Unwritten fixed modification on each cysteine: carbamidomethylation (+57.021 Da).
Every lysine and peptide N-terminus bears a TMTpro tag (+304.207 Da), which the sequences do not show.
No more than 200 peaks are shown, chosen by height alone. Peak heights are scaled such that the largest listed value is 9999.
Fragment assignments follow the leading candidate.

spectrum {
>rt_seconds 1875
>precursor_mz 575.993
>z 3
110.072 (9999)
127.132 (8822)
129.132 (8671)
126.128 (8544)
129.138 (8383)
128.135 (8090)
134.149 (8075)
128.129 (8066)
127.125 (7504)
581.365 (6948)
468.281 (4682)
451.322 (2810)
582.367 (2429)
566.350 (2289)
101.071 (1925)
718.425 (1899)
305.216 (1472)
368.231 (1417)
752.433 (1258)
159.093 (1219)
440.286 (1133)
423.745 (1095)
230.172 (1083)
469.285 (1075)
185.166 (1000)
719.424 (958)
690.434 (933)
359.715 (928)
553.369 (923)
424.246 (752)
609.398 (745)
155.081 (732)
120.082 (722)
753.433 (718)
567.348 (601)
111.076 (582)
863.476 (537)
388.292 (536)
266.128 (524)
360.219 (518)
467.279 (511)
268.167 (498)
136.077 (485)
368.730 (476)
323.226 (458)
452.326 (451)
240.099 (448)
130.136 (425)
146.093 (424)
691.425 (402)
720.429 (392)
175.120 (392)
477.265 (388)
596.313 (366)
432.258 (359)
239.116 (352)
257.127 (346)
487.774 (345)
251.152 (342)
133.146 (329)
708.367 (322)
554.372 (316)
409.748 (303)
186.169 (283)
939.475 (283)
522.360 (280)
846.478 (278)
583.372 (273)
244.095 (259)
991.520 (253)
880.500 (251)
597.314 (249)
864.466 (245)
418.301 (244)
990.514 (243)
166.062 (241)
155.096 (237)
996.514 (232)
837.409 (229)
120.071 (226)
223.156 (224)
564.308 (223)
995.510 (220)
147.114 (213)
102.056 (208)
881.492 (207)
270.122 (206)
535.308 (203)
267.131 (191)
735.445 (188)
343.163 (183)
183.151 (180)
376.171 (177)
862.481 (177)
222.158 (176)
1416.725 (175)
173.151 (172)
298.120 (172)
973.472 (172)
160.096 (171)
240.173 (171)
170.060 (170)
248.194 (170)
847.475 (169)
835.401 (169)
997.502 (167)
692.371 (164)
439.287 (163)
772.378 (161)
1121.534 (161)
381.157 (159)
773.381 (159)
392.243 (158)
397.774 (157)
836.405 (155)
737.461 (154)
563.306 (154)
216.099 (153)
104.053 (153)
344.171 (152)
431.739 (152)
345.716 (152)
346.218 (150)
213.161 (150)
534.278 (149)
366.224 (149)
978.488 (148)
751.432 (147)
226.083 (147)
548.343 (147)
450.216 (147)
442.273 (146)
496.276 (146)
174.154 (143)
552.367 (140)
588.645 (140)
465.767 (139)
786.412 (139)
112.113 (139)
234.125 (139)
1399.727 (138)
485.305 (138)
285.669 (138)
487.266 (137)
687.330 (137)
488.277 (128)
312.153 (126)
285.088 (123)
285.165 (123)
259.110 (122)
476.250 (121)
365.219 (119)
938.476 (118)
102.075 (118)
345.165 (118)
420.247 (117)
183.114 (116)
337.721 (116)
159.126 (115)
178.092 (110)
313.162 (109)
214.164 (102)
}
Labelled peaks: 451.322 -> y1 +K; 566.350 -> y2 +D; 752.433 -> y3 +W; 468.281 -> b1 +Y; 581.365 -> b2 +L; 718.425 -> b3 +H; 359.715 -> b3^2+; 846.478 -> b4 +Q; 423.745 -> b4^2+; 487.774 -> b5^2+ +Q; 548.343 -> y2-18; 862.481 -> y4-18; 431.739 -> y4-18^2+; 991.520 -> y5-17; 564.308 -> y6-18^2+; 440.286 -> a1; 553.369 -> a2; 690.434 -> a3; 223.156 -> int(LH-28); 251.152 -> int(LH); 257.127 -> int(QQ); 266.128 -> int(HQ); 101.071 -> Imm-Q; 110.072 -> Imm-H; 136.077 -> Imm-Y; 159.093 -> Imm-W; 305.216 -> intact tag; 126.128 -> reporter ion; 127.125 -> reporter ion; 127.132 -> reporter ion; 128.129 -> reporter ion; 128.135 -> reporter ion; 129.132 -> reporter ion; 129.138 -> reporter ion; 130.136 -> reporter ion; 133.146 -> reporter ion; 134.149 -> reporter ion; 102.075 -> Imm-Q M+1; 111.076 -> Imm-H M+1; 160.096 -> Imm-W M+1; 267.131 -> int(HQ) M+1; 360.219 -> b3^2+ M+1; 424.246 -> b4^2+ M+1; 452.326 -> y1 M+1; 469.285 -> b1 M+1; 488.277 -> b5^2+ M+1; 554.372 -> a2 M+1; 567.348 -> y2 M+1; 582.367 -> b2 M+1; 583.372 -> b2 M+2; 719.424 -> b3 M+1; 720.429 -> b3 M+2; 753.433 -> y3 M+1; 847.475 -> b4 M+1
Peptide call: YLHQQWDK (prob. 0.99)
Monoisotopic mass: 1724.9495 Da | Share of listed intensity explained: 82% | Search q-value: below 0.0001 | Species: Mus musculus | Observed mass: 1724.957 Da | Order not fixed by the main ion series: none

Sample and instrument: Derived from Mus musculus. Sample conditions: material: medial prefrontal cortex. enzyme=trypsin. The data come from Orbitrap Fusion Lumos.